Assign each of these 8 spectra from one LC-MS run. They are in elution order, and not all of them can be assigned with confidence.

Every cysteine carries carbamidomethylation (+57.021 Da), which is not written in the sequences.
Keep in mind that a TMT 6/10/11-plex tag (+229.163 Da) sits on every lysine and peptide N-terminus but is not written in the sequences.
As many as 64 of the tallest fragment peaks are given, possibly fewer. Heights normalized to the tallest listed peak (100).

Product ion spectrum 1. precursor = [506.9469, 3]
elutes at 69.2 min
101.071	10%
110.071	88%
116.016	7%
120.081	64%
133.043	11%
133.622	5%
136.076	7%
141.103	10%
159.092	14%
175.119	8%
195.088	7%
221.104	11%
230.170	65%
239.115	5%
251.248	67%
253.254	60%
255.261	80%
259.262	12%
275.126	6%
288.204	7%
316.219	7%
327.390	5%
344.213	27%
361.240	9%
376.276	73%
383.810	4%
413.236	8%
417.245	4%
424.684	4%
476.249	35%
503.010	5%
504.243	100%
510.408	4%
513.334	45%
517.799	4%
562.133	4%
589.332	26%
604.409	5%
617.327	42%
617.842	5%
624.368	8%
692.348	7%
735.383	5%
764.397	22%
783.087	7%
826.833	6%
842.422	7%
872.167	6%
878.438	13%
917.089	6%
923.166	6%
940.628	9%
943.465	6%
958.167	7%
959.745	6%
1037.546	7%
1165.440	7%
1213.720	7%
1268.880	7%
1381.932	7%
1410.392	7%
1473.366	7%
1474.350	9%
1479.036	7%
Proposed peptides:
1. NCLFNQHK, probability 95%
Protein: Uncharacterized protein (MGAL_10B079475, A0A8B6GZT6)
Protein positions: 299-306
Protein's organism: Mytilus galloprovincialis
Precursor neutral mass: 1517.819 Da
Peak annotations: y1 = 376.28 | y2 = 513.33 | b1 = 344.21 | b2 = 504.24 | b3 = 617.33 | b4 = 764.40 | b5 = 878.44 | y3-17 = 624.37 | a1 = 316.22 | a2 = 476.25 | a3 = 589.33 | imm(Q) = 101.07 | imm(H) = 110.07 | imm(F) = 120.08 | imm(C(cam)) = 133.04 | intact tag = 230.17

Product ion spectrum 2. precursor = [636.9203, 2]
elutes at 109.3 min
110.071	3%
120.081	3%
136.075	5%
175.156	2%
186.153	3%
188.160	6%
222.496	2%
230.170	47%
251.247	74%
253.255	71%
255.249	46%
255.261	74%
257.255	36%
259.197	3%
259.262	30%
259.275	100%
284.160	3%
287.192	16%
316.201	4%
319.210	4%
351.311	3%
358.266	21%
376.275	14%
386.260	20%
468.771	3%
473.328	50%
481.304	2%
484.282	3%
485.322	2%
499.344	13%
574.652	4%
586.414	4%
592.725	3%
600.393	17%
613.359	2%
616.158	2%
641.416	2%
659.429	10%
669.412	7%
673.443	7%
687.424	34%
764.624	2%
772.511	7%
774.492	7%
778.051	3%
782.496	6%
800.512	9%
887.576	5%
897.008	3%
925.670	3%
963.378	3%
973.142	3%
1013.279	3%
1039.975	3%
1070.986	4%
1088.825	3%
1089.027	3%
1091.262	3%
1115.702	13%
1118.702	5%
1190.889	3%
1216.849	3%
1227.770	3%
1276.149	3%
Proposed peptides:
1. ALSVSLPK, probability 80%
Precursor neutral mass: 1271.826 Da
Peak annotations: y1 = 376.28 | y2 = 473.33 | y3 = 586.41 | y4 = 673.44 | y5 = 772.51 | b4 = 600.39 | b5 = 687.42 | b6 = 800.51 | y1-18 = 358.27 | b5-18 = 669.41 | b6-18 = 782.50 | a5 = 659.43 | intact tag = 230.17

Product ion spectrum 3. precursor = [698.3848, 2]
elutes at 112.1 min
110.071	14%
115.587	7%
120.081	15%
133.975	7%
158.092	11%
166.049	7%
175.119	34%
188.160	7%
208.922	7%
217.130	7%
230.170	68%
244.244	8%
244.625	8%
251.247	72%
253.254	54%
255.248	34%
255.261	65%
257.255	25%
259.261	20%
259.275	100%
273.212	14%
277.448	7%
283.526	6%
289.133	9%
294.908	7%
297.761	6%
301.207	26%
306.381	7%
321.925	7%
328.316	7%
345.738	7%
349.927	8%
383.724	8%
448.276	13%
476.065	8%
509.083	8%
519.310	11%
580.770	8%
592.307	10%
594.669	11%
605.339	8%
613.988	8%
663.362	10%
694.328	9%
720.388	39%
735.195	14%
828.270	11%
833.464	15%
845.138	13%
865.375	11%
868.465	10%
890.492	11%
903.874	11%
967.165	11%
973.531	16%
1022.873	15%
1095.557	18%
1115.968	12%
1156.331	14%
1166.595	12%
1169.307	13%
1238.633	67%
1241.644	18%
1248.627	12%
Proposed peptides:
1. AFASGGLGTVMR, probability 95%
Protein: Actin-related protein 2/3 complex subunit 5 (MGAL_10B032881, A0A8B6DAL8)
Protein positions: 131-142
Protein's organism: Mytilus galloprovincialis
Precursor neutral mass: 1394.755 Da
Peak annotations: y1 = 175.12 | y11 = 1095.56 | b1 = 301.21 | b2 = 448.28 | b3 = 519.31 | b5 = 663.36 | b6 = 720.39 | b7 = 833.46 | b8 = 890.49 | y1-17 = 158.09 | y2-17 = 289.13 | b9-18 = 973.53 | a1 = 273.21 | imm(F) = 120.08 | intact tag = 230.17

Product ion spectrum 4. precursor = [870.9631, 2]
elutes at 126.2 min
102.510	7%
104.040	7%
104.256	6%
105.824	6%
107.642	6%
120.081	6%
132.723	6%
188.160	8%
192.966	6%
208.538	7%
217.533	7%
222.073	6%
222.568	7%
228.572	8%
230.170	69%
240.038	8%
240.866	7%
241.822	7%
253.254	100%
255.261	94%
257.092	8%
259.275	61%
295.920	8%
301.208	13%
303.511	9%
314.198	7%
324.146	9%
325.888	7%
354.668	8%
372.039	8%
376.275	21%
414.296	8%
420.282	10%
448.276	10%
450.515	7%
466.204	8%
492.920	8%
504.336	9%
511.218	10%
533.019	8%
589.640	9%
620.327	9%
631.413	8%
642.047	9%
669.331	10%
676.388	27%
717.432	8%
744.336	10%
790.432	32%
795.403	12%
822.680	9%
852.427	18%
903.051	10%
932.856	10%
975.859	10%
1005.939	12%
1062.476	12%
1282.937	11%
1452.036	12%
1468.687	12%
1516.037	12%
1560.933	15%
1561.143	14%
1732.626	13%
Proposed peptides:
1. AFLDNVGCMQK, probability 95%
Protein: U2-associated protein SR140 (MGAL_10B030996, A0A8B6BK12)
Protein positions: 326-336
Protein's organism: Mytilus galloprovincialis
Precursor neutral mass: 1739.912 Da
Peak annotations: y1 = 376.28 | y2 = 504.34 | y4 = 795.40 | y5 = 852.43 | b1 = 301.21 | b2 = 448.28 | b4 = 676.39 | b5 = 790.43 | a2 = 420.28 | imm(F) = 120.08 | intact tag = 230.17

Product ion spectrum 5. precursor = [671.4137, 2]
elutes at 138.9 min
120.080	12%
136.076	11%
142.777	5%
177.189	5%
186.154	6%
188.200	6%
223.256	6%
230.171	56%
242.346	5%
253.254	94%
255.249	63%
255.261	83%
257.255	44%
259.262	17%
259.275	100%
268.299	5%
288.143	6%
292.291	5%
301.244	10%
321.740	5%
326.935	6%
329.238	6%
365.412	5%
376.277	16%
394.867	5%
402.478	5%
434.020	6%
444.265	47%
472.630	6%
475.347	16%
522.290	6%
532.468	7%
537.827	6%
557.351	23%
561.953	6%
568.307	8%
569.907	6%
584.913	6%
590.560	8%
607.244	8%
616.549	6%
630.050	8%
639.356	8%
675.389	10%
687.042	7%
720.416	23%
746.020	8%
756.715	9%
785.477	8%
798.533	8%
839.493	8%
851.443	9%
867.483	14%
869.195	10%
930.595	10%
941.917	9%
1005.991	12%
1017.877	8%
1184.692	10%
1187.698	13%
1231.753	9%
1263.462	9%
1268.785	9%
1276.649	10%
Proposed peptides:
1. VDIYFVK, probability 85%
Precursor neutral mass: 1340.813 Da
Peak annotations: y1 = 376.28 | y2 = 475.35 | y4 = 785.48 | b1 = 329.24 | b2 = 444.27 | b3 = 557.35 | b4 = 720.42 | b5 = 867.48 | a1 = 301.24 | a5 = 839.49 | imm(F) = 120.08 | imm(Y) = 136.08 | intact tag = 230.17

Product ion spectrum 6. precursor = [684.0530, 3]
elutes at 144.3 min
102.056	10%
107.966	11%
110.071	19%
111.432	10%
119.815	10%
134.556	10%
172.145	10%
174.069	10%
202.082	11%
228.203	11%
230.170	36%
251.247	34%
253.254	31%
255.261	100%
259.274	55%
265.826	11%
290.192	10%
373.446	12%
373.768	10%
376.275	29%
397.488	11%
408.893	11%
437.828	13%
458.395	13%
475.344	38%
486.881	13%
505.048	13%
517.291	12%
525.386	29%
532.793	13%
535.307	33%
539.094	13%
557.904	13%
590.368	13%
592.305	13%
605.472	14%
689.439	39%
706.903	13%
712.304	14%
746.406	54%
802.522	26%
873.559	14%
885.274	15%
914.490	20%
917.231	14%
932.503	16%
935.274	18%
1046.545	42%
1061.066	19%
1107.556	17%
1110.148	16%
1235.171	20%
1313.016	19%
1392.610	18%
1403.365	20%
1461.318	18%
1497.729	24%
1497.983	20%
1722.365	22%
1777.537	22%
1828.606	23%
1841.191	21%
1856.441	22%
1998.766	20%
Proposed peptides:
1. FTGPGGVSNMAIVDVK, probability 99%
Protein: Apple domain-containing protein (MGAL_10B049696, A0A8B6CCQ6)
Protein positions: 1085-1100
Protein's organism: Mytilus galloprovincialis
Precursor neutral mass: 2049.137 Da
Peak annotations: y1 = 376.28 | y2 = 475.34 | y3 = 590.37 | y4 = 689.44 | y5 = 802.52 | y6 = 873.56 | b3 = 535.31 | b6 = 746.41 | b8 = 932.50 | b9 = 1046.55 | b8-18 = 914.49 | intact tag = 230.17

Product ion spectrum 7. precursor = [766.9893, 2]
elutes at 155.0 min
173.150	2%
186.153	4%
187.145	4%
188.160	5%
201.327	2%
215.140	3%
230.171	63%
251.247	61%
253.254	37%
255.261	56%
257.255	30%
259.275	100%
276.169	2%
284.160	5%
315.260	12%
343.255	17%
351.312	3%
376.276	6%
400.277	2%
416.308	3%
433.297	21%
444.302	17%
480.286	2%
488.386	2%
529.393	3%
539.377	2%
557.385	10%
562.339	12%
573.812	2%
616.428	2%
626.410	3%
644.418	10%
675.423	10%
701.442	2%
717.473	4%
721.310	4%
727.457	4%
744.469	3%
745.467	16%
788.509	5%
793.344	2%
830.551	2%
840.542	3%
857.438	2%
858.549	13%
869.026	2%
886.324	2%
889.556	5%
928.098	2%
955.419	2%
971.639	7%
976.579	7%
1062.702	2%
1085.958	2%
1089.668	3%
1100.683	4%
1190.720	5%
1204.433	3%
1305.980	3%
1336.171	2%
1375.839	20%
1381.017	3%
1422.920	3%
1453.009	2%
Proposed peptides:
1. GSGKTSLIRR, probability 20%
2. GSGKTSLLRR, probability 20%
The sequence fits with Ile and with Leu.
Precursor neutral mass: 1531.964 Da
Peak annotations (top candidate): y3 = 444.30 | y4 = 557.39 | y5 = 644.42 | y6 = 745.47 | b4 = 788.51 | b5 = 889.56 | b6 = 976.58 | b7 = 1089.67 | y4-18 = 539.38 | y5-18 = 626.41 | y6-18 = 727.46 | b6-17(2+) = 480.29 | intact tag = 230.17

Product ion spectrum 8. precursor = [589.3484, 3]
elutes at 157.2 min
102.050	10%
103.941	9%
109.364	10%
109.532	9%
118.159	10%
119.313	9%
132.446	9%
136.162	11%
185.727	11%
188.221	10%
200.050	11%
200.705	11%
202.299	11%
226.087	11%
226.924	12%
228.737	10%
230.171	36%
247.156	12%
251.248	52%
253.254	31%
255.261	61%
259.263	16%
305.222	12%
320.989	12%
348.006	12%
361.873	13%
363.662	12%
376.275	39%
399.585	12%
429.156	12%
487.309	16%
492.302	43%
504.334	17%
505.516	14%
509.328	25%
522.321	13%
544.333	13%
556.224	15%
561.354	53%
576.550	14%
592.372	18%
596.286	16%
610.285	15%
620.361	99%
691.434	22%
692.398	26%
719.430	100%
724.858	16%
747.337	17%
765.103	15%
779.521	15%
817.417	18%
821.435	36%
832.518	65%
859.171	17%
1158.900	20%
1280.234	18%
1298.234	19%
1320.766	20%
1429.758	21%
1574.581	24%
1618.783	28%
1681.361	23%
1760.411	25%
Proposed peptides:
1. YVQVLIEMGQK, probability 99%
Protein: Uncharacterized protein (MGAL_10B051171, A0A8B6FB57)
Protein positions: 133-143
Protein's organism: Mytilus galloprovincialis
Precursor neutral mass: 1765.023 Da
Peak annotations: y1 = 376.28 | y2 = 504.33 | y3 = 561.35 | y4 = 692.40 | y5 = 821.44 | b2 = 492.30 | b3 = 620.36 | b4 = 719.43 | b5 = 832.52 | y2-17 = 487.31 | y3-17 = 544.33 | a3 = 592.37 | a4 = 691.43 | intact tag = 230.17

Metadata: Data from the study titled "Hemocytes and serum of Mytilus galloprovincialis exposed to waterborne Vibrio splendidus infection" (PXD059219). Species of origin: Mytilus galloprovincialis. The enzyme used for digestion was trypsin. Mass spectrometer used: LTQ Orbitrap Elite.